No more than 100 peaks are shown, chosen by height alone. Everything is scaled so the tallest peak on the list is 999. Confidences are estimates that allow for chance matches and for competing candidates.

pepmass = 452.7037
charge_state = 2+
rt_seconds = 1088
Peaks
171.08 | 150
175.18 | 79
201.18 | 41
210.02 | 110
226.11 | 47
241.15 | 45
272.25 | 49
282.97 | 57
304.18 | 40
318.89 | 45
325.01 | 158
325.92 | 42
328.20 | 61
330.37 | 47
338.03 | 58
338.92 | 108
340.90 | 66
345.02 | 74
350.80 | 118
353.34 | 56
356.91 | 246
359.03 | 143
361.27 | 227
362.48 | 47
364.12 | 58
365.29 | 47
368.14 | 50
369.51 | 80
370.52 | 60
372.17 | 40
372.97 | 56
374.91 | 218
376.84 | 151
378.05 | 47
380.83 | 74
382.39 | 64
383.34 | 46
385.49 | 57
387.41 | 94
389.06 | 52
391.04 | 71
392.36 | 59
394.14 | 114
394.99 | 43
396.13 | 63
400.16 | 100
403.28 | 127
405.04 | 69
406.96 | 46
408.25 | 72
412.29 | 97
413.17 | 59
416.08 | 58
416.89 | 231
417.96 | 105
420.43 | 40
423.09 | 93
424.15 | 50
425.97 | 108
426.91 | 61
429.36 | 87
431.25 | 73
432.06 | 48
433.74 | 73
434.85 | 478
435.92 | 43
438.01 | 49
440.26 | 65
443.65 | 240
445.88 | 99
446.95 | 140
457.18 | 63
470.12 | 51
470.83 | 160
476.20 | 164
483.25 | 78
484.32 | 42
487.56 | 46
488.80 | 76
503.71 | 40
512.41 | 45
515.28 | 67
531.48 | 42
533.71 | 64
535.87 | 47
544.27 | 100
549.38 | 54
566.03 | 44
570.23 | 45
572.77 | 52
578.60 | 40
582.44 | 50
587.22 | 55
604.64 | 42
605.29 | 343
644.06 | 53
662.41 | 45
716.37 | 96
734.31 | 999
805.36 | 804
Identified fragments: 175.18 (y1 +R); 304.18 (y2 +E); 361.27 (y3 +G); 476.20 (y4 +D); 605.29 (y5 +E); 734.31 (y6 +E); 805.36 (y7 +A); 403.28 (y7^2); 171.08 (b2 +VA); 429.36 (b4 +EE); 544.27 (b5 +D); 587.22 (y5-H2O); 272.25 (a3); 443.65 (prec-H2O^2)
Best match: VAEEDGER, 99%
Theoretical neutral mass: 903.3934 Da
Error: -0.6 ppm
Share of listed intensity explained: 34%
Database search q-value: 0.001

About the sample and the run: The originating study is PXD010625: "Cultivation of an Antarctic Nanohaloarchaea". Sample details: run type: fraction series; organism: Candidatus Nanohaloarchaeum antarcticus with Halorubrum lacusprofundi (enrichment co-culture); material: cells (whole cell protein extract); extract: SDS-PAGE gel slice, in-gel trypsin digest; fraction: gel slice below 52 kDa. The digestion used trypsin. Recorded on Orbitrap Fusion Lumos. The fragment scans are low resolution (about ±0.5 m/z).